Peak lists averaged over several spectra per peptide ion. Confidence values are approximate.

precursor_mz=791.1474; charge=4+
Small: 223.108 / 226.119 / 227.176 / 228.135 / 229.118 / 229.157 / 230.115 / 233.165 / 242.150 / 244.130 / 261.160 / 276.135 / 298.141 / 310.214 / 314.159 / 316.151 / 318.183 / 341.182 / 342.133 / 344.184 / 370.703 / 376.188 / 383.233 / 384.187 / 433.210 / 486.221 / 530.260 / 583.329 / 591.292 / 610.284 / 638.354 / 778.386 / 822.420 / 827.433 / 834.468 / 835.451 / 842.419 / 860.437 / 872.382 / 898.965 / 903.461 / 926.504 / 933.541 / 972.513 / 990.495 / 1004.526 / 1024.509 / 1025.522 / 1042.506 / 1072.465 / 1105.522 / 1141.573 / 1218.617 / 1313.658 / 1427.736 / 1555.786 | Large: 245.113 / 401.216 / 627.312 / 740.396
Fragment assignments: 401.216 [y3], 530.260 [y4], 627.312 [y5], 314.159 [y5++], 740.396 [y6], 370.703 [y6++], 903.461 [y7], 990.495 [y8], 1105.522 [y9], 1218.617 [y10], 486.221 [b5], 872.382 [b8], 1072.465 [b10], 1313.658 [b12], 1555.786 [b14], 778.386 [b14++], 898.965 [b17++], 972.513 [b18++], 384.187 [y3-NH3], 610.284 [y5-NH3], 227.176 [internal-IL], 229.118 [internal-LD], 233.165 [internal-FL-CO], 242.150 [internal-LAG], 261.160 [internal-FL], 276.135 [internal-AGF], 298.141 [internal-LDS-H2O], 316.151 [internal-LDS], 318.183 [internal-GFL], 376.188 [internal-FLD], 433.210 [internal-GFLD]
Matches:
  ALEGDAEWEAKILELAGFLDSYIPEPER - confident
Molecular formula: C144H217N33O47 | Theoretical neutral mass: 3160.5605 Da | Matched intensity: 69% | Backbone bonds with an ion: 14 of 27 | Order taken from the database: A1-D5, A6-W8, E9-A10, K11-I12, L13-E14, L15-G17, P26-R28

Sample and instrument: Species of origin: Escherichia coli. The spectra were recorded with HCD fragmentation.